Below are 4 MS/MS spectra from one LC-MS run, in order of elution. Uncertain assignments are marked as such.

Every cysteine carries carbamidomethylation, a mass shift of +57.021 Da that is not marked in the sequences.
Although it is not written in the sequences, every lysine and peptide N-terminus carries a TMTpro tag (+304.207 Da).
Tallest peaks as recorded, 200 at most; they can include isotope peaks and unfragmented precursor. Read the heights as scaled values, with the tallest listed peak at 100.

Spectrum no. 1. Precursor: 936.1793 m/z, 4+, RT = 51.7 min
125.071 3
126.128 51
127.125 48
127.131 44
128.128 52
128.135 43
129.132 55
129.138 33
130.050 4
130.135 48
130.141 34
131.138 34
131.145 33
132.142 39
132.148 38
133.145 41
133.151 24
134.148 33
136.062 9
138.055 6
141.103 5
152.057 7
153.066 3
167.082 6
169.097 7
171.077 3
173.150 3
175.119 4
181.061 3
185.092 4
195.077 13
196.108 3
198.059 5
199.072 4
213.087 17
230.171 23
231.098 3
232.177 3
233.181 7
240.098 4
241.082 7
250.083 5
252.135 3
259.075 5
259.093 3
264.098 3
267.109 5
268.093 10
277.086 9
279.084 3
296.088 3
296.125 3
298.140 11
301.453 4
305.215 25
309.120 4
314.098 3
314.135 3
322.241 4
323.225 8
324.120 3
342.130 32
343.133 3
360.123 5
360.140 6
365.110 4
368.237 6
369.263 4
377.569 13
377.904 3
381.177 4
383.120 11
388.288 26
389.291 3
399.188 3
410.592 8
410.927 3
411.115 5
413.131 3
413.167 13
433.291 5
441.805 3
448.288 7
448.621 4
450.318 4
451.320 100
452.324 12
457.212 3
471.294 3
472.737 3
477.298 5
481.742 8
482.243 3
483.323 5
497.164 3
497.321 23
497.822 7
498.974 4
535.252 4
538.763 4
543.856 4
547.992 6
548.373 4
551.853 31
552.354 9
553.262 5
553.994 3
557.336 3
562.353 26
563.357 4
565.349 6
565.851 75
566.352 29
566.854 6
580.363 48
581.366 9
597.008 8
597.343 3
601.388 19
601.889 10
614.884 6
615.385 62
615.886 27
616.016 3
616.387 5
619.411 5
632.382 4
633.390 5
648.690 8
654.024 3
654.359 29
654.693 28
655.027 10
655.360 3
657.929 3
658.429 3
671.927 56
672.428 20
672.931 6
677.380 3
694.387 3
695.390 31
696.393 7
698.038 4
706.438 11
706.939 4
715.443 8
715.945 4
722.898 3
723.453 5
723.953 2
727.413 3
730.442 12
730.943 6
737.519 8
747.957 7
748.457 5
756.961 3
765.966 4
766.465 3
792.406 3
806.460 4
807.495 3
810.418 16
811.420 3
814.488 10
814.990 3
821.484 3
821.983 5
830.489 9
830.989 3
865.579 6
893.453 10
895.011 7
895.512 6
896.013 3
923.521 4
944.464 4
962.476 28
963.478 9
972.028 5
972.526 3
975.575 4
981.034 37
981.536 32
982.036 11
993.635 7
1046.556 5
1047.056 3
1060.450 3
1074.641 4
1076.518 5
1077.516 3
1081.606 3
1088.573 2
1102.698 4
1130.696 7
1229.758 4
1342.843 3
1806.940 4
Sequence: KQQHVISTEEGDMM[Oxidation]ETNS[Phospho]T[Phospho]DDEK at M+1
P(correct): 0.60
Alternative assignments: KQQHVISTEEGDMM[Oxidation]ET[Phospho]NST[Phospho]DDEK at M+1, probability 0.30; KQQHVISTEEGDMM[Oxidation]ET[Phospho]NS[Phospho]TDDEK at M+1, probability 0.10
Fragment ions (top candidate): y1 451.320, y2 580.363, y3 695.390, y4 810.418, b1 737.519, b1(2+) 369.263, b2 865.579, b2(2+) 433.291, b3 993.635, b3(2+) 497.321, b4 1130.696, b4(2+) 565.851, b4(3+) 377.569, b5 1229.758, b5(2+) 615.385, b5(3+) 410.592, b6 1342.843, b6(2+) 671.927, b6(3+) 448.288, b7(2+) 715.443, b7(3+) 477.298, b8(2+) 765.966, b9(2+) 830.489, b9(3+) 553.994, b10(2+) 895.011, b10(3+) 597.008, b11(2+) 923.521, b11(3+) 616.016, b12(2+) 981.034, b12(3+) 654.359, b13(2+) 1046.556, b13(3+) 698.038, y2-H2O 562.353, y3-H2O 677.380, y4-H2O 792.406, y5-H3PO4 893.453, y6-H3PO4 1060.450, b4-NH3(2+) 557.336, b7-H2O(2+) 706.438, b8-H2O(2+) 756.961, b9-H2O(2+) 821.484, b12-H2O(2+) 972.028, a4 1102.698, int TE-H2O 213.087, int TE 231.098, int EE-H2O 241.082, int M[Oxidation]E-H2O 259.075, int EE 259.093, int M[Oxidation]E 277.086, int MM[Oxidation] 279.084, int TEE-H2O 342.130, int TEE 360.140, intact tag 305.215, reporter ion 126.128, reporter ion 127.125, reporter ion 127.131, reporter ion 128.128, reporter ion 128.135, reporter ion 129.132, reporter ion 129.138, reporter ion 130.135, reporter ion 130.141, reporter ion 131.138, reporter ion 131.145, reporter ion 132.142, reporter ion 132.148, reporter ion 133.145, reporter ion 133.151, reporter ion 134.148, int TEE-H2O+i 343.133, b4(3+)+i 377.904, b5(3+)+i 410.927, b6(3+)+i 448.621, y1+i 452.324, b3(2+)+i 497.822, y2-H2O+i 563.357, b4(2+)+i 566.352, b4(2+)+2i 566.854, y2+i 581.366, b10(3+)+i 597.343, b5(2+)+i 615.886, b5(2+)+2i 616.387, b12(3+)+i 654.693, b12(3+)+2i 655.027, b12(3+)+3i 655.360, b6(2+)+i 672.428, b6(2+)+2i 672.931, y3+i 696.393, b7-H2O(2+)+i 706.939, b7(2+)+i 715.945, b8(2+)+i 766.465, y4+i 811.420, b9-H2O(2+)+i 821.983, b9(2+)+i 830.989, b10(2+)+i 895.512, b10(2+)+2i 896.013, b12-H2O(2+)+i 972.526, b12(2+)+i 981.536, b12(2+)+2i 982.036, b13(2+)+i 1047.056

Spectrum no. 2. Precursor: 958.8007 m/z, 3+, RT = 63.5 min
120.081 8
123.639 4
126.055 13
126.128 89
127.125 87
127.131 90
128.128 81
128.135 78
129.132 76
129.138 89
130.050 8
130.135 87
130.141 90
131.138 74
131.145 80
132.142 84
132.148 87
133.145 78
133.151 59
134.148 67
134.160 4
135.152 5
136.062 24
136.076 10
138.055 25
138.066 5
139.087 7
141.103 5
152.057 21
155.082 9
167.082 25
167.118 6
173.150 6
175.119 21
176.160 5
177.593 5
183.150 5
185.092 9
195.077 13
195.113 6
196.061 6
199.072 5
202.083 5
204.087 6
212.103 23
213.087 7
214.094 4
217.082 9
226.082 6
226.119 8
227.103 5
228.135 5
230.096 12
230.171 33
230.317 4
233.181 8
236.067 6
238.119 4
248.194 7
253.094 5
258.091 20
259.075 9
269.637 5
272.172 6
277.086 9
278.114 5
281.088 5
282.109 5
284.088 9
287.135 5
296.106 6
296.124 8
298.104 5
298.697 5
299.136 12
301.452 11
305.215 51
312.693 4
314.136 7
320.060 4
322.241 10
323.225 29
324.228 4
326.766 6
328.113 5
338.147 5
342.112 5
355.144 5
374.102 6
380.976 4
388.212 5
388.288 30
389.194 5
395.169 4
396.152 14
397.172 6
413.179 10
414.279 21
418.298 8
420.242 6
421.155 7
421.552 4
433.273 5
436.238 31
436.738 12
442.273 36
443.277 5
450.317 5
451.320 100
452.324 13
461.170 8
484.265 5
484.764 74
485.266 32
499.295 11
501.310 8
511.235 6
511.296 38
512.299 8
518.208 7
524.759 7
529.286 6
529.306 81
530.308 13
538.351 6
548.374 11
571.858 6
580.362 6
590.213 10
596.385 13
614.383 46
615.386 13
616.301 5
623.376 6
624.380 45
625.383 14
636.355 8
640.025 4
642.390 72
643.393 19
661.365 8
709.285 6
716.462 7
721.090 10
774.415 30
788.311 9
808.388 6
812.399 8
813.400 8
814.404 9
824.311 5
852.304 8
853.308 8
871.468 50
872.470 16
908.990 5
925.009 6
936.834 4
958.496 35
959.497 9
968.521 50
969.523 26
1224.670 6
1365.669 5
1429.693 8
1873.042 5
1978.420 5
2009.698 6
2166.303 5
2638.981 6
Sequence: HSIPSEM[Oxidation]EFDPNSNPPCYK at M+1
P(correct): 0.80
Fragment ions: y1 451.320, y2 614.383, y3 774.415, y4 871.468, y4(2+) 436.238, y5 968.521, y5(2+) 484.764, b1 442.273, b2 529.306, b3 642.390, b8(2+) 616.301, b2-H2O 511.296, b3-H2O 624.380, b3-H2O(2+) 312.693, b10-CH4SO 1429.693, a1 414.279, a2 501.310, int PS-H2O 167.082, int PP-CO 167.118, int PS 185.092, int PP 195.113, int SE-H2O 199.072, int NS 202.083, int PN 212.103, int DP 213.087, int SE 217.082, int PC-CO 230.096, int PC 258.091, int EM[Oxidation]-H2O 259.075, int EM[Oxidation] 277.086, int PSE-H2O 296.124, int PNS 299.136, int PSE 314.136, int PPC 355.144, int PNSN 413.179, int PCY 421.155, int PSEM[Oxidation] 461.170, int PPCY 518.208, int PSEM[Oxidation]E 590.213, imm(F) 120.081, imm(Y) 136.076, intact tag 305.215, reporter ion 126.128, reporter ion 127.125, reporter ion 127.131, reporter ion 128.128, reporter ion 128.135, reporter ion 129.132, reporter ion 129.138, reporter ion 130.135, reporter ion 130.141, reporter ion 131.138, reporter ion 131.145, reporter ion 132.142, reporter ion 132.148, reporter ion 133.145, reporter ion 133.151, reporter ion 134.148, reporter ion 134.160, reporter ion 135.152, y4(2+)+i 436.738, b1+i 443.277, y1+i 452.324, y5(2+)+i 485.266, b2-H2O+i 512.299, b2+i 530.308, y2+i 615.386, b3-H2O+i 625.383, b3+i 643.393, y4+i 872.470, y5+i 969.523

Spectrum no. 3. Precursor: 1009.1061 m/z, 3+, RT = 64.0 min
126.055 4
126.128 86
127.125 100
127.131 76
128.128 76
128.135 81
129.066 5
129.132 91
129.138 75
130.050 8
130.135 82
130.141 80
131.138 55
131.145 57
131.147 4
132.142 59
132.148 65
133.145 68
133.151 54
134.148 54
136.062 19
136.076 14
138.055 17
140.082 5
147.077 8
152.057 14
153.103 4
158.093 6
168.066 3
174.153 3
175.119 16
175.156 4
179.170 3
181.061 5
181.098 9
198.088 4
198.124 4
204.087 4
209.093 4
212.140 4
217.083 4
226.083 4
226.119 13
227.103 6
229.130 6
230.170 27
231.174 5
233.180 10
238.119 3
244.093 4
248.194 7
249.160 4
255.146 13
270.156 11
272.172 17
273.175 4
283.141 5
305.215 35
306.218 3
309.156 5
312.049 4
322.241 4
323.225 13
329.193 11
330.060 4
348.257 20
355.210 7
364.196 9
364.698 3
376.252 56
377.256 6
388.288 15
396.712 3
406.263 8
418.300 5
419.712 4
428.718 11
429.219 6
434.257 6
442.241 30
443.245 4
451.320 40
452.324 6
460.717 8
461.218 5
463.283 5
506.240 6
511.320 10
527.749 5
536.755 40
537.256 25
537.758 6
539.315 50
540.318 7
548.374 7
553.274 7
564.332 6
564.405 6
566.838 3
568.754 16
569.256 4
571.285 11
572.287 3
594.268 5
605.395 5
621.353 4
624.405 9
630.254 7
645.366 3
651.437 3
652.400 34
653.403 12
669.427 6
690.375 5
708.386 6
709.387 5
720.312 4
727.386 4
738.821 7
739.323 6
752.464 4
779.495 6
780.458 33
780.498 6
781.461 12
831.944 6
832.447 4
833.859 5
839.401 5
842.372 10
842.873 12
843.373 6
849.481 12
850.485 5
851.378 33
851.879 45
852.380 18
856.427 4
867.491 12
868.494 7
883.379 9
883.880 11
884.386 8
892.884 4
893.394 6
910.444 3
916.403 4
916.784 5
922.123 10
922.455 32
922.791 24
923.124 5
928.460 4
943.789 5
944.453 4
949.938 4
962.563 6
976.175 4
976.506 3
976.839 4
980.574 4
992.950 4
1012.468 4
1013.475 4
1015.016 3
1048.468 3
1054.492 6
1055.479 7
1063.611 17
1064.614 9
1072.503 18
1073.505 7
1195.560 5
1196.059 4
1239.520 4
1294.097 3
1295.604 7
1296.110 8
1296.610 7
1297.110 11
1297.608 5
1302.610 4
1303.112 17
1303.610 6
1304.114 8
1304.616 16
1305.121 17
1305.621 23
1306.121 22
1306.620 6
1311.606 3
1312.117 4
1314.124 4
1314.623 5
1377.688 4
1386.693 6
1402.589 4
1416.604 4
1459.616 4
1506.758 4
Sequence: AYLQSIT[Phospho]PQGYS[Phospho]DSEERESM[Oxidation]PR at M+1
P(correct): 0.85
Alternative assignments: AYLQSIT[Phospho]PQGY[Phospho]SDSEERESM[Oxidation]PR at M+1, probability 0.05
Calculated monoisotopic mass: 3023.2946 Da
Fragment ions (top candidate): y1 175.119, y2 272.172, y4 506.240, y7(2+) 460.717, y9(2+) 568.754, b1 376.252, b2 539.315, b3 652.400, b4 780.458, b5 867.491, b6 980.574, b9 1386.693, y1-NH3 158.093, y2-NH3 255.146, y3-CH4SO 355.210, y4-CH4SO 442.241, y5-CH4SO 571.285, y6-CH4SO 727.386, y7-CH4SO 856.427, y7-CH4SO(2+) 428.718, y9-CH4SO 1072.503, y9-CH4SO(2+) 536.755, y15-H3PO4(2+) 883.379, b5-H2O 849.481, b6-H2O 962.563, b7-H3PO4 1063.611, b21-H2O(2+) 1416.604, a1 348.257, a2 511.320, a3 624.405, a4 752.464, int PQG 283.141, imm(Y) 136.076, intact tag 305.215, reporter ion 126.128, reporter ion 127.125, reporter ion 127.131, reporter ion 128.128, reporter ion 128.135, reporter ion 129.132, reporter ion 129.138, reporter ion 130.135, reporter ion 130.141, reporter ion 131.138, reporter ion 131.145, reporter ion 131.147, reporter ion 132.142, reporter ion 132.148, reporter ion 133.145, reporter ion 133.151, reporter ion 134.148, y2+i 273.175, intact tag+i 306.218, b1+i 377.256, y7-CH4SO(2+)+i 429.219, y4-CH4SO+i 443.245, y7(2+)+i 461.218, y9-CH4SO(2+)+i 537.256, y9-CH4SO(2+)+2i 537.758, b2+i 540.318, y9(2+)+i 569.256, y5-CH4SO+i 572.287, b3+i 653.403, b4+i 781.461, b5-H2O+i 850.485, b5+i 868.494, y15-H3PO4(2+)+i 883.880, y15-H3PO4(2+)+2i 884.386, b7-H3PO4+i 1064.614, y9-CH4SO+i 1073.505

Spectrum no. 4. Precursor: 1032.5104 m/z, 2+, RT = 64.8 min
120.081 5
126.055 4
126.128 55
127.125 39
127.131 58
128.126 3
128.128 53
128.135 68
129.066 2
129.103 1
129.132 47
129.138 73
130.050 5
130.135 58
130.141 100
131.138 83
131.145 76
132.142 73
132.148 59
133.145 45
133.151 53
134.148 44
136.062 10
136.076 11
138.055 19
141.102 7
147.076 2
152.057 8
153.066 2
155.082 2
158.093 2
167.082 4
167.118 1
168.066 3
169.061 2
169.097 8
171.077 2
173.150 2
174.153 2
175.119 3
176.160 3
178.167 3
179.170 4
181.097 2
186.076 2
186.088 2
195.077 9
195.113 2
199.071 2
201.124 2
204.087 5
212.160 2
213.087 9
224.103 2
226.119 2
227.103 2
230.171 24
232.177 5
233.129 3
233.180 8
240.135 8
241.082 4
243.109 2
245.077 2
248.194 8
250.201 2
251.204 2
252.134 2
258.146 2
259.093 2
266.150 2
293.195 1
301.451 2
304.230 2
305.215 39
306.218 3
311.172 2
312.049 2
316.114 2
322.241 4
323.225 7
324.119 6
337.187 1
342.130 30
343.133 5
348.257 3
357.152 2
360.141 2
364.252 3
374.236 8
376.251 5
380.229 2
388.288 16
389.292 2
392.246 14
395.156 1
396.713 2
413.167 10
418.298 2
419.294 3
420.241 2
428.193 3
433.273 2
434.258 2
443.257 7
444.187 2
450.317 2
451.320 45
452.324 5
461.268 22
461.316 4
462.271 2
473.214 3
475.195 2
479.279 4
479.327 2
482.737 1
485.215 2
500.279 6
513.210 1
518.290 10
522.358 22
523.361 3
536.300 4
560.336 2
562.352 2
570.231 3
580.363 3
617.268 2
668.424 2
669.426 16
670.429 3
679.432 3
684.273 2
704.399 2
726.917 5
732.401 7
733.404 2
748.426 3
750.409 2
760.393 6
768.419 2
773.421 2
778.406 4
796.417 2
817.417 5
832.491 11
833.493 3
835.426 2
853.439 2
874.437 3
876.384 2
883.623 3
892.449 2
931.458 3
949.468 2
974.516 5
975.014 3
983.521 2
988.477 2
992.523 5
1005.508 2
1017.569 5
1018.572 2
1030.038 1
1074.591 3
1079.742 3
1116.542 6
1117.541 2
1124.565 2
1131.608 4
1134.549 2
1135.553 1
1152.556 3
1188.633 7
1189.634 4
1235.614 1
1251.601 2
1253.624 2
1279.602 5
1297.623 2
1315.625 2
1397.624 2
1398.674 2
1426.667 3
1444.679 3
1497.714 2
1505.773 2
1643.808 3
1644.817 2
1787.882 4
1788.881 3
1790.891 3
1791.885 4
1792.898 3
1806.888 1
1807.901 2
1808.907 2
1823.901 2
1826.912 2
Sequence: SS[Phospho]GPYGGGGQYFAK
P(correct): 0.90
Alternative assignments: S[Phospho]SGPYGGGGQYFAK, probability 0.10
Calculated monoisotopic mass: 2063.0011 Da
Fragment ions (top candidate): y1 451.320, y2 522.358, y3 669.426, y4 832.491, y6 1017.569, y7 1074.591, y8 1131.608, y9 1188.633, y12 1505.773, b1 392.246, b5 876.384, b2-H3PO4 461.268, b3-H3PO4 518.290, b5-H3PO4 778.406, b6-H3PO4 835.426, b7-H3PO4 892.449, b8-H3PO4 949.468, b10-H3PO4 1134.549, b11-H3PO4 1297.623, b12-H3PO4 1444.679, a1 364.252, precursor-H3PO4(2+) 983.521, int GGQ 243.109, imm(F) 120.081, imm(Y) 136.076, intact tag 305.215, reporter ion 126.128, reporter ion 127.125, reporter ion 127.131, reporter ion 128.126, reporter ion 128.128, reporter ion 128.135, reporter ion 129.132, reporter ion 129.138, reporter ion 130.135, reporter ion 130.141, reporter ion 131.138, reporter ion 131.145, reporter ion 132.142, reporter ion 132.148, reporter ion 133.145, reporter ion 133.151, reporter ion 134.148, intact tag+i 306.218, y1+i 452.324, b2-H3PO4+i 462.271, y2+i 523.361, y3+i 670.429, y4+i 833.493, y6+i 1018.572, b10-H3PO4+i 1135.553, y9+i 1189.634

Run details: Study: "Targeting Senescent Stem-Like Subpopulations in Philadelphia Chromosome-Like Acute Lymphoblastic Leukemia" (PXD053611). Derived from Mus musculus. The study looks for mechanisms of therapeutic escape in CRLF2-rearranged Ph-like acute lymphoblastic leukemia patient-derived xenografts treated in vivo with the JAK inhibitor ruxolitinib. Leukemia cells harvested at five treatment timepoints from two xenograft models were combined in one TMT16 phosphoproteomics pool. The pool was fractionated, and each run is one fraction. Experimental condition: run type: fraction series; material: leukemia cells from xenograft; health: CRLF2-rearranged Ph-like B-cell acute lymphoblastic leukemia; treatment: ruxolitinib in vivo; extract: TiO2 phosphopeptide enrichment; mixed channels: ruxolitinib 0, 3, 7, 28, 56 days in two xenograft models; fraction: 12. Enzymatic digestion was performed using trypsin. The instrument was Q Exactive HF, and the fragmentation method was HCD.